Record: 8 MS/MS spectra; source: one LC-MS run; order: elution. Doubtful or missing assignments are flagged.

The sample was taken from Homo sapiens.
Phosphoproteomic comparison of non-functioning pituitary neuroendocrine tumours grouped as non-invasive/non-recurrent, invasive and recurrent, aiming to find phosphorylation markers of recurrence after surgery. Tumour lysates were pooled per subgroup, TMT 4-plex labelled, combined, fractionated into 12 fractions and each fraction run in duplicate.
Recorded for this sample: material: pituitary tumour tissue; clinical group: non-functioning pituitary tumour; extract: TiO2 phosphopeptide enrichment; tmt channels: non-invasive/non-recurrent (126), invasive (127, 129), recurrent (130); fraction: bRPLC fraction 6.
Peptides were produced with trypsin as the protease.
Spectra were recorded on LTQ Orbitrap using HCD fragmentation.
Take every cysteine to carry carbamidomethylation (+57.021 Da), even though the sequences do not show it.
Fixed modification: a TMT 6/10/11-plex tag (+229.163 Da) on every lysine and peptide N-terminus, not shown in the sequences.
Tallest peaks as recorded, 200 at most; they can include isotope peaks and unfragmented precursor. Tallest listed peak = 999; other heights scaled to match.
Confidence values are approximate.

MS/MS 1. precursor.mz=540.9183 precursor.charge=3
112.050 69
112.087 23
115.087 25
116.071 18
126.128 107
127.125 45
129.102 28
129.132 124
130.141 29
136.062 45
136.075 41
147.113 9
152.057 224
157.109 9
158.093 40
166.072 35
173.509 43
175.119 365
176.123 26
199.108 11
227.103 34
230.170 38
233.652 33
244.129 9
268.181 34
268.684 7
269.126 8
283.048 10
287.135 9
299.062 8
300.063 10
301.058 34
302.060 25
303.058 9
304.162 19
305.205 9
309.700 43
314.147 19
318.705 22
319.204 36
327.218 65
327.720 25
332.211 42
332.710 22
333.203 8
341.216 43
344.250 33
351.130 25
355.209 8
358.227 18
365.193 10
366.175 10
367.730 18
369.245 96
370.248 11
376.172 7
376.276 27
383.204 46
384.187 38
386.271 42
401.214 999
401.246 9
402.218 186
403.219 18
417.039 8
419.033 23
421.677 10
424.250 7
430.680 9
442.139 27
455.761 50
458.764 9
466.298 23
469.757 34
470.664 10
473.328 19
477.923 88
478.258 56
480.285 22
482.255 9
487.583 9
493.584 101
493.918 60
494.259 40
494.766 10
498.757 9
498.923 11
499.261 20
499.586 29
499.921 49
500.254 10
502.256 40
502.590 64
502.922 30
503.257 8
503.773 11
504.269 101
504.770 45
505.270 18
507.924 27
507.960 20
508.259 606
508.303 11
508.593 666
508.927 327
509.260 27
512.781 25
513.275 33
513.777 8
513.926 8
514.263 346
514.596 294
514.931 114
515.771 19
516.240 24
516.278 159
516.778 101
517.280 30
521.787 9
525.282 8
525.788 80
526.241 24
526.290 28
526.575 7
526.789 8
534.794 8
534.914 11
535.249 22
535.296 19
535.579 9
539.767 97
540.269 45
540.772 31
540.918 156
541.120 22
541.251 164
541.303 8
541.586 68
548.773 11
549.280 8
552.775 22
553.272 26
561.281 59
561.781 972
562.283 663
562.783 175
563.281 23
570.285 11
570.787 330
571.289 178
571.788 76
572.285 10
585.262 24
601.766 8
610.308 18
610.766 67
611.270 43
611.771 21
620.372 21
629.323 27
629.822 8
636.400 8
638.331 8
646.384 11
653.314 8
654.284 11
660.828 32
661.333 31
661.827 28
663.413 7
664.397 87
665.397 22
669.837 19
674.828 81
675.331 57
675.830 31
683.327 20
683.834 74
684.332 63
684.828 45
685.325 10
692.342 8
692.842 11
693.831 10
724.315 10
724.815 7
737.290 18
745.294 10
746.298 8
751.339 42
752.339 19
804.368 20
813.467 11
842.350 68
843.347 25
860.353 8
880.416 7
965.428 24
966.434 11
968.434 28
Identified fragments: 175.119 is y1 +R, 304.162 is y2 +E, 401.214 is y3 +P, 516.240 is y4 +D, 470.664 is y7++ +PCS[+79.9663], 386.271 is b1 +R, 341.216 is b4++ +PPT, 469.757 is b6++ +PC, 610.766 is b8++ +S[+79.9663]D, 157.109 is y1-H2O, 158.093 is y1-NH3, 287.135 is y2-NH3, 383.204 is y3-H2O, 384.187 is y3-NH3, 585.262 is y5-H3PO4, 745.294 is y6-H3PO4, 842.350 is y7-H3PO4, 421.677 is y7-H3PO4++, 466.298 is b2-NH3, 233.652 is b2-NH3++, 663.413 is b4-H2O, 664.397 is b4-NH3, 332.211 is b4-H2O++, 504.269 is b7-H3PO4++, 561.781 is b8-H3PO4++, 601.766 is b8-H2O++, 610.308 is b9-H3PO4++, 674.828 is b10-H3PO4++, 508.259 is p-H3PO4+++, 534.914 is p-H2O+++, 540.918 is p+++, 199.108 is int PT, 227.103 is int PE, 112.087 is immonium R-NH3, 230.170 is cleaved tag, 126.128 is reporter ion, 127.125 is reporter ion, 129.132 is reporter ion, 130.141 is reporter ion, 176.123 is y1 isotope, 332.710 is b4-H2O++ isotope, 402.218 is y3 isotope, 403.219 is y3 2nd isotope, 504.770 is b7-H3PO4++ isotope, 505.270 is b7-H3PO4++ 2nd isotope, 508.593 is p-H3PO4+++ isotope, 508.927 is p-H3PO4+++ 2nd isotope, 509.260 is p-H3PO4+++ 3rd isotope, 541.251 is p+++ isotope, 541.586 is p+++ 2nd isotope, 562.283 is b8-H3PO4++ isotope, 562.783 is b8-H3PO4++ 2nd isotope, 563.281 is b8-H3PO4++ 3rd isotope, 611.270 is b8++ isotope, 611.771 is b8++ 2nd isotope, 665.397 is b4-NH3 isotope, 675.331 is b10-H3PO4++ isotope, 675.830 is b10-H3PO4++ 2nd isotope, 746.298 is y6-H3PO4 isotope, 843.347 is y7-H3PO4 isotope
Suggested sequence: RPPTPCS[+79.9663]DPER
Chance of being right: 99%
Molecular formula: C61[13C]4H107N19[15N]O24PS; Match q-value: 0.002; Source protein: HIRA-interacting protein 3 (HIRIP3, Q9BW71)

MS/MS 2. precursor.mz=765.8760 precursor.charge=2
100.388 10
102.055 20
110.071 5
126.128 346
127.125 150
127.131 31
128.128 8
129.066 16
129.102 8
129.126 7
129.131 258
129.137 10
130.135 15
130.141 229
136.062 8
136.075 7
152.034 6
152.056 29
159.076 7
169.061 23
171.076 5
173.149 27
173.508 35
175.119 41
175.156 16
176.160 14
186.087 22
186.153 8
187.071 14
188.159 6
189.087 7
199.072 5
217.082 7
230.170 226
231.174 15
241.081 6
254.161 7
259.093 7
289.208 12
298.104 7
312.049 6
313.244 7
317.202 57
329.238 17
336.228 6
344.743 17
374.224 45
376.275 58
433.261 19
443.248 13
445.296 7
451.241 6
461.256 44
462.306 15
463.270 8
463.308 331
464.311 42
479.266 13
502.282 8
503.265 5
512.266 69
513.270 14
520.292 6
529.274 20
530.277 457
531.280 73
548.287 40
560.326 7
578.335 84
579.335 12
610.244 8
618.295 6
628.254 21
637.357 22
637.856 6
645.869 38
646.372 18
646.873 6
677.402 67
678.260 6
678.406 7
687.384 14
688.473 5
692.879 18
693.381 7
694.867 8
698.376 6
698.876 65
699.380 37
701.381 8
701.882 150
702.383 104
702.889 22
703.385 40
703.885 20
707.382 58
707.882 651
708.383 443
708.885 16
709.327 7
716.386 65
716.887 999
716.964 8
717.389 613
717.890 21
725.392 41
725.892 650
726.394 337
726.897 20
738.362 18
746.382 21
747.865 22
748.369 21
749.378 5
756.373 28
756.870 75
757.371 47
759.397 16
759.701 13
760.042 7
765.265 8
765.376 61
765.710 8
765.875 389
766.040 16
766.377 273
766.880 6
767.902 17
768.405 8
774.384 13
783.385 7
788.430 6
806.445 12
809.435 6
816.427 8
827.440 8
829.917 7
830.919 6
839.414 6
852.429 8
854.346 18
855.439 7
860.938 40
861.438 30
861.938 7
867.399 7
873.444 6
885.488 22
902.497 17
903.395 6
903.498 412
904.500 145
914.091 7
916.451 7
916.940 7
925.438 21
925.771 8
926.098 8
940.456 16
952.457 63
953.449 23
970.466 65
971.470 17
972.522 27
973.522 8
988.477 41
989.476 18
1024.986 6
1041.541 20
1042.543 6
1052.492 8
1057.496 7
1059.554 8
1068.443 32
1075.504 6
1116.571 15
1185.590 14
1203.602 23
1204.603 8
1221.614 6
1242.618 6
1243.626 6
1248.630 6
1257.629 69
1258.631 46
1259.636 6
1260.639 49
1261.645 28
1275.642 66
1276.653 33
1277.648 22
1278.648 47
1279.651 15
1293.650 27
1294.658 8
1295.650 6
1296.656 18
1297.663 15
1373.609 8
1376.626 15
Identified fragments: 376.275 is y1 +K, 463.308 is y2 +S, 578.335 is y3 +D, 677.402 is y4 +V, 806.445 is y5 +E, 903.498 is y6 +P, 317.202 is b1 +S, 374.224 is b2 +G, 461.256 is b3 +S, 628.254 is b4 +S[+79.9663], 854.346 is b6 +PE, 1068.443 is b8 +VD, 445.296 is y2-H2O, 560.326 is y3-H2O, 788.430 is y5-H2O, 885.488 is y6-H2O, 972.522 is y7-H3PO4, 1052.492 is y7-H2O, 1059.554 is y8-H3PO4, 1116.571 is y9-H3PO4, 443.248 is b3-H2O, 530.277 is b4-H3PO4, 610.244 is b4-H2O, 756.373 is b6-H3PO4, 855.439 is b7-H3PO4, 970.466 is b8-H3PO4, 1057.496 is b9-H3PO4, 289.208 is a1, 433.261 is a3, 716.887 is p-H3PO4++, 756.870 is p-H2O++, 765.875 is p++, 102.055 is immonium E, 230.170 is cleaved tag, 126.128 is reporter ion, 127.125 is reporter ion, 127.131 is reporter ion, 128.128 is reporter ion, 129.126 is reporter ion, 129.131 is reporter ion, 129.137 is reporter ion, 130.135 is reporter ion, 130.141 is reporter ion, 231.174 is cleaved tag isotope, 464.311 is y2 isotope, 531.280 is b4-H3PO4 isotope, 579.335 is y3 isotope, 678.406 is y4 isotope, 717.389 is p-H3PO4++ isotope, 717.890 is p-H3PO4++ 2nd isotope, 757.371 is p-H2O++ isotope, 766.377 is p++ isotope, 766.880 is p++ 2nd isotope, 904.500 is y6 isotope, 971.470 is b8-H3PO4 isotope, 973.522 is y7-H3PO4 isotope
Suggested sequence: SGSS[+79.9663]PEVDSK
Chance of being right: 99%
Molecular formula: C55[13C]8H106N13[15N]2O26P; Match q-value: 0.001; Source protein: Serine/arginine repetitive matrix protein 2 (SRRM2, Q9UQ35)

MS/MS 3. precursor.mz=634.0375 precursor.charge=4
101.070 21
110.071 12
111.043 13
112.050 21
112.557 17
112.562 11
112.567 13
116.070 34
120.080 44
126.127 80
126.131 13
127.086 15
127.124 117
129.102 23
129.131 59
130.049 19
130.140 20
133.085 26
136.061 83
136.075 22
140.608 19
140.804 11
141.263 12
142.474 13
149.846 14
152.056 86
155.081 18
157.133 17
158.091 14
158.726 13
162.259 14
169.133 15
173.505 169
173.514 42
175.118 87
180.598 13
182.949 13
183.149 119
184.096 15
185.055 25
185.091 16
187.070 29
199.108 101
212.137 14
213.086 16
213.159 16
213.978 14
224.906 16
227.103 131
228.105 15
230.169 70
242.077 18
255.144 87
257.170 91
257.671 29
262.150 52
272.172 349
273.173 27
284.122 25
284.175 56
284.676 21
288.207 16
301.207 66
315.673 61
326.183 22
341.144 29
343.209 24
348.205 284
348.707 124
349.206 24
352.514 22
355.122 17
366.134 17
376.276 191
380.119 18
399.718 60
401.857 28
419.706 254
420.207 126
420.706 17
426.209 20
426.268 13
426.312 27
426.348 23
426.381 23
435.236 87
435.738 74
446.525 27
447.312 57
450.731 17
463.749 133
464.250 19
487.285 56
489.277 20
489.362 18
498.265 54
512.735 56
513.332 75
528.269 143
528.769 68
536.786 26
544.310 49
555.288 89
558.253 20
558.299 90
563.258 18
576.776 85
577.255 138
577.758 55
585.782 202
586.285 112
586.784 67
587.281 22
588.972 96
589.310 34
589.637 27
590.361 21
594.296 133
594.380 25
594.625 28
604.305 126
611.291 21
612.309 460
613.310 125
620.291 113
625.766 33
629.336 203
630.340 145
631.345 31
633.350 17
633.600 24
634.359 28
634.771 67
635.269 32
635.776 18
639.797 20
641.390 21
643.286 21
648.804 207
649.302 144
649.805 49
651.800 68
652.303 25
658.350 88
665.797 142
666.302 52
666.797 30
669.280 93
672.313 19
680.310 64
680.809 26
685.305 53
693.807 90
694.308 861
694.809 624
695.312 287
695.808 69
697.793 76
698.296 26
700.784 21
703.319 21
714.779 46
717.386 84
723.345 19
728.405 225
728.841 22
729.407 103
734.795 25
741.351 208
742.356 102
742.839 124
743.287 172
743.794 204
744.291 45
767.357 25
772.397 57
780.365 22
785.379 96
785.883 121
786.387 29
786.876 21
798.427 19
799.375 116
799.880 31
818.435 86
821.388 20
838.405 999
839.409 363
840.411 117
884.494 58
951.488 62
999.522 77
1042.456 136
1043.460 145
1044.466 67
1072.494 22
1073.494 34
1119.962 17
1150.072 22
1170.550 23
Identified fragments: 175.118 is y1 +R, 272.172 is y2 +P, 498.265 is y4 +PE, 555.288 is y5 +G, 612.309 is y6 +G, 741.351 is y7 +E, 838.405 is y8 +P, 419.706 is y8++, 951.488 is y9 +L, 315.673 is b3++ +RED, 512.735 is b7++, 577.255 is b8++ +E, 714.779 is b10++ +DC, 743.287 is b11++ +G, 158.091 is y1-NH3, 255.144 is y2-NH3, 594.296 is y6-H2O, 723.345 is y7-H2O, 798.427 is b5-H3PO4, 399.718 is b5-H3PO4++, 435.236 is b6-H3PO4++, 463.749 is b7-H3PO4++, 528.269 is b8-H3PO4++, 1170.550 is b9-H3PO4, 585.782 is b9-H3PO4++, 625.766 is b9-H2O++, 665.797 is b10-H3PO4++, 694.308 is b11-H3PO4++, 742.839 is b12-H3PO4++, 799.375 is b13-H3PO4++, 127.086 is int GP-CO, 155.081 is int GP, 187.070 is int GE, 199.108 is int PE-CO, 227.103 is int PE, 284.122 is int PEG, 341.144 is int PEGG, 230.169 is cleaved tag, 126.127 is reporter ion, 126.131 is reporter ion, 127.124 is reporter ion, 129.131 is reporter ion, 130.140 is reporter ion, 228.105 is int PE isotope, 273.173 is y2 isotope, 420.207 is y8++ isotope, 420.706 is y8++ 2nd isotope, 435.738 is b6-H3PO4++ isotope, 464.250 is b7-H3PO4++ isotope, 528.769 is b8-H3PO4++ isotope, 577.758 is b8++ isotope, 586.285 is b9-H3PO4++ isotope, 586.784 is b9-H3PO4++ 2nd isotope, 587.281 is b9-H3PO4++ 3rd isotope, 613.310 is y6 isotope, 666.302 is b10-H3PO4++ isotope, 694.809 is b11-H3PO4++ isotope, 695.312 is b11-H3PO4++ 2nd isotope, 695.808 is b11-H3PO4++ 3rd isotope, 742.356 is y7 isotope, 743.794 is b11++ isotope, 744.291 is b11++ 2nd isotope, 799.880 is b13-H3PO4++ isotope, 839.409 is y8 isotope, 840.411 is y8 2nd isotope
Suggested sequence: REDVS[+79.9663]AGEDCGPLPEGGPEPR
Chance of being right: 99%
Molecular formula: C98[13C]4H163N29[15N]O41PS; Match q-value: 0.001; Source protein: Pro-opiomelanocortin (POMC, P01189)

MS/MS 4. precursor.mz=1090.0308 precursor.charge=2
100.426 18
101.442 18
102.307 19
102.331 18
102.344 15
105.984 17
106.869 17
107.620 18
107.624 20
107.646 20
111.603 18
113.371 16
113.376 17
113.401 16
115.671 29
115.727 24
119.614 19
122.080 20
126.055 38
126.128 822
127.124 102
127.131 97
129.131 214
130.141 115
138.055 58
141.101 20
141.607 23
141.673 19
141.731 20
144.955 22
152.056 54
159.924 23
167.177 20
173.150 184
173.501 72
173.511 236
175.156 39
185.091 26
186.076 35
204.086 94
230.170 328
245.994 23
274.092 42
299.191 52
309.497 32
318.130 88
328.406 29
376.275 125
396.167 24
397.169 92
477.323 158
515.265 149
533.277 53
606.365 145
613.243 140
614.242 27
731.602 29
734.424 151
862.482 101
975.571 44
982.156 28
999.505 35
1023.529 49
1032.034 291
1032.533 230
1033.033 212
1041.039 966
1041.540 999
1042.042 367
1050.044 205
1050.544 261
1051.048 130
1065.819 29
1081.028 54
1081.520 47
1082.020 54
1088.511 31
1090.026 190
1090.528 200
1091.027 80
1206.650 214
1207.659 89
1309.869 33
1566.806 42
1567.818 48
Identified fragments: 376.275 is y1 +K, 477.323 is y2 +T, 606.365 is y3 +E, 734.424 is y4 +Q, 862.482 is y5 +Q, 975.571 is y6 +L, 1206.650 is y9 +SGS, 1566.806 is y13, 397.169 is b1 +S[+79.9663], 613.243 is b3 +TD, 515.265 is b3-H3PO4, 1041.039 is p-H3PO4++, 1081.028 is p-H2O++, 1090.026 is p++, 230.170 is cleaved tag, 126.128 is reporter ion, 127.124 is reporter ion, 127.131 is reporter ion, 129.131 is reporter ion, 130.141 is reporter ion, 614.242 is b3 isotope, 1041.540 is p-H3PO4++ isotope, 1042.042 is p-H3PO4++ 2nd isotope, 1090.528 is p++ isotope, 1091.027 is p++ 2nd isotope, 1207.659 is y9 isotope, 1567.818 is y13 isotope
Suggested sequence: S[+79.9663]TDSSSVSGSLQQETK
Chance of being right: 99%
Molecular formula: C80[13C]8H150N21[15N]2O38P; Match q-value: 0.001; Source protein: Caspase activity and apoptosis inhibitor 1 (CAAP1, Q9H8G2)

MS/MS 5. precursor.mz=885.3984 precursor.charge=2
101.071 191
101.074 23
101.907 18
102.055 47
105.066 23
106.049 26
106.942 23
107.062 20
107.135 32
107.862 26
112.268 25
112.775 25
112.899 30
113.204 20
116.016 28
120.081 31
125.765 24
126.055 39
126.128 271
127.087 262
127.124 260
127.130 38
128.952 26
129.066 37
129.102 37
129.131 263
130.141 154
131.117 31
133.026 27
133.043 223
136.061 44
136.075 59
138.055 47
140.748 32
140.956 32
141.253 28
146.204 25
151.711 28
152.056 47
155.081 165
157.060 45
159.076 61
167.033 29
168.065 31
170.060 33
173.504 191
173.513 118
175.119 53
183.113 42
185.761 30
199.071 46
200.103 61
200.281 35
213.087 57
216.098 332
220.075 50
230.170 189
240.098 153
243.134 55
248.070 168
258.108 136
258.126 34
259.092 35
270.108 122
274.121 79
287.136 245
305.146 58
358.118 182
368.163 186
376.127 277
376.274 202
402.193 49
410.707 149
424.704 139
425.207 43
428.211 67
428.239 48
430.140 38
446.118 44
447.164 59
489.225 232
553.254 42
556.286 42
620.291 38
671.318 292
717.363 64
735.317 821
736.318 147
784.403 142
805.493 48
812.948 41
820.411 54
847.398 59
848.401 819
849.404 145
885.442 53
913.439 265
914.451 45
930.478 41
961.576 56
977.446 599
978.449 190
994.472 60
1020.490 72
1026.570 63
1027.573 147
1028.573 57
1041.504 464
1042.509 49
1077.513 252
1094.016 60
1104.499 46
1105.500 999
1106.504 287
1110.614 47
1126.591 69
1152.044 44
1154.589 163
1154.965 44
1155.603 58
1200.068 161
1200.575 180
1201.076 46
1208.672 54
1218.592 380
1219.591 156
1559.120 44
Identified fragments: 106.049 is y1 +S, 305.146 is y3 +QA, 620.291 is b3 +EM[+15.9949]N, 735.317 is b4 +D, 848.401 is b5 +I, 977.446 is b6 +E, 1105.500 is b7 +Q, 1218.592 is b8 +I, 159.076 is y2-H2O, 287.136 is y3-H2O, 671.318 is b4-CH4SO, 784.403 is b5-CH4SO, 1041.504 is b7-CH4SO, 1154.589 is b8-CH4SO, 820.411 is a5, 1077.513 is a7, 358.118 is int CSQ-H2O, 376.127 is int CSQ, 447.164 is int CSQA, 101.071 is immonium Q, 102.055 is immonium E, 133.043 is immonium C(cam), 230.170 is cleaved tag, 126.128 is reporter ion, 127.124 is reporter ion, 127.130 is reporter ion, 129.131 is reporter ion, 130.141 is reporter ion, 736.318 is b4 isotope, 849.404 is b5 isotope, 978.449 is b6 isotope, 1042.509 is b7-CH4SO isotope, 1106.504 is b7 isotope, 1219.591 is b8 isotope
Suggested sequence: EM[+15.9949]NDIEQICSQAS
Chance of being right: 99%
Molecular formula: C67[13C]4H117N18[15N]O29S2; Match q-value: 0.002; Source protein: Xaa-Pro aminopeptidase 3 (XPNPEP3, Q9NQH7)

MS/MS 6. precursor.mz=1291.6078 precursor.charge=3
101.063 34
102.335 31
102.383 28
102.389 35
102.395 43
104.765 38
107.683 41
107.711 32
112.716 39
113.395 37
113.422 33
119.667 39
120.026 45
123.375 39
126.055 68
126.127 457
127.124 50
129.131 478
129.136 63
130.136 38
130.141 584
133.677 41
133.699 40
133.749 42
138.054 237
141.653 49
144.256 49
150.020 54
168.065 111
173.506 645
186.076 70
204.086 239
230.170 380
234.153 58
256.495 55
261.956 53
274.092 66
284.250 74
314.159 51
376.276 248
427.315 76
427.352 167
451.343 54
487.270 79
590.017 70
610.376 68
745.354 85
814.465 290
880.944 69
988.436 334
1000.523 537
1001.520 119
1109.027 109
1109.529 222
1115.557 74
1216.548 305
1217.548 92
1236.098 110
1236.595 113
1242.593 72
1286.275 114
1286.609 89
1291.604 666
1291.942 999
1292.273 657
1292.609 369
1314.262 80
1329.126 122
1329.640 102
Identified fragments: 376.276 is y1 +K, 610.376 is y3 +SF, 814.465 is y5 +GF, 1000.523 is y7 +GE, 1115.557 is y8 +D, 1236.098 is y19++, 1329.126 is y21++ +GE, 487.270 is b2 +QE, 745.354 is b4 +EE, 988.436 is b6 +QD, 1216.548 is b8 +LD, 1109.027 is b16++, 1291.604 is p+++, 230.170 is cleaved tag, 126.127 is reporter ion, 127.124 is reporter ion, 129.131 is reporter ion, 129.136 is reporter ion, 130.136 is reporter ion, 130.141 is reporter ion, 1001.520 is y7 isotope, 1109.529 is b16++ isotope, 1217.548 is b8 isotope, 1236.595 is y19++ isotope, 1291.942 is p+++ isotope, 1292.273 is p+++ 2nd isotope, 1292.609 is p+++ 3rd isotope
Suggested sequence: QEEEQDLDGEKGPSSEGPEEEDGEGFSFK
Chance of being right: 90%
Molecular formula: C156[13C]12H253N36[15N]3O65; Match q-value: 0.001; Source protein: Matrix-remodeling-associated protein 7 (MXRA7, P84157)

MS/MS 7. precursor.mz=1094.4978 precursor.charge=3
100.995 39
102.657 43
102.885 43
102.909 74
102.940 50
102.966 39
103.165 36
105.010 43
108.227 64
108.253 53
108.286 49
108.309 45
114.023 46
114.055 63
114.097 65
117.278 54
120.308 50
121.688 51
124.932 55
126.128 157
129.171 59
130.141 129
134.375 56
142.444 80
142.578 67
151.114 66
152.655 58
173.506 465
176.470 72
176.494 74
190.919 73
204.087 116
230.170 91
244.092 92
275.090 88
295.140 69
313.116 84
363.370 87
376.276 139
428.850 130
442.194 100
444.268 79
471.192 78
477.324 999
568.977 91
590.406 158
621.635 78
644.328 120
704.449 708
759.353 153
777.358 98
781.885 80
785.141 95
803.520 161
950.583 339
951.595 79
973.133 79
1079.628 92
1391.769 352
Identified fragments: 376.276 is y1 +K, 477.324 is y2 +T, 590.406 is y3 +I, 704.449 is y4 +N, 803.520 is y5 +V, 950.583 is y6 +F, 1079.628 is y7 +E, 1391.769 is y10 +PSQ, 444.268 is b2 +DV, 777.358 is b5 +MSD, 644.328 is b4-H2O, 759.353 is b5-H2O, 244.092 is int NE, 442.194 is int PSQE, 230.170 is cleaved tag, 126.128 is reporter ion, 130.141 is reporter ion, 951.595 is y6 isotope
Suggested sequence: DVMSDETNNEETES[+79.9663]PSQEFVNITK
Chance of being right: 35%
Close rivals: DVMSDET[+79.9663]NNEETESPSQEFVNITK [25%]; DVMS[+79.9663]DETNNEETESPSQEFVNITK [20%]; DVMSDETNNEET[+79.9663]ESPSQEFVNITK [5%]
Same sequence; the site is what is uncertain.
Source protein: Microtubule-associated protein 1B (MAP1B, P46821)

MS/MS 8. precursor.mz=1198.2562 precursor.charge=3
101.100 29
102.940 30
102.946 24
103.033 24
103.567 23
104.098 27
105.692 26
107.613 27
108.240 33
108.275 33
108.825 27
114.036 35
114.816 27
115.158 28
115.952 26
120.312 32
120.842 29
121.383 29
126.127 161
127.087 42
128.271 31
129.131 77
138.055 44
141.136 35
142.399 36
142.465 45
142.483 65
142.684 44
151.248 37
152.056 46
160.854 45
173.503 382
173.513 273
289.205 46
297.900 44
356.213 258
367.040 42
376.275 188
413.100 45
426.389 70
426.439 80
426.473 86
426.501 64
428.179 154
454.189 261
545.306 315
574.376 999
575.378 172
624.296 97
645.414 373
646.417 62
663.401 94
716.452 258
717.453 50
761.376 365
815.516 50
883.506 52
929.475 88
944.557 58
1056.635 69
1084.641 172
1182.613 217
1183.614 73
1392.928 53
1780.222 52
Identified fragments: 376.275 is y1 +K, 574.376 is y3 +PT, 645.414 is y4 +A, 716.452 is y5 +A, 815.516 is y6 +V, 944.557 is y7 +E, 454.189 is b2 +GS[+79.9663], 761.376 is b5 +PPL, 929.475 is b7 +PA, 1182.613 is b10 +GPV, 356.213 is b2-H3PO4, 663.401 is b5-H3PO4, 1084.641 is b10-H3PO4, 428.179 is int PSQD, 624.296 is int PVPSQD, 126.127 is reporter ion, 129.131 is reporter ion, 575.378 is y3 isotope, 646.417 is y4 isotope, 717.453 is y5 isotope, 1183.614 is b10 isotope
Suggested sequence: GS[+79.9663]PPLPAGPVPSQDITLS[+79.9663]SEEEAEVAAPTK
Chance of being right: 30%
Close rivals: GS[+79.9663]PPLPAGPVPSQDITLSS[+79.9663]EEEAEVAAPTK [30%]; GS[+79.9663]PPLPAGPVPS[+79.9663]QDITLSSEEEAEVAAPTK [20%]; GS[+79.9663]PPLPAGPVPSQDIT[+79.9663]LSSEEEAEVAAPTK [10%]
Same sequence; the site is what is uncertain.
Source protein: Rab-like protein 6 (RABL6, Q3YEC7)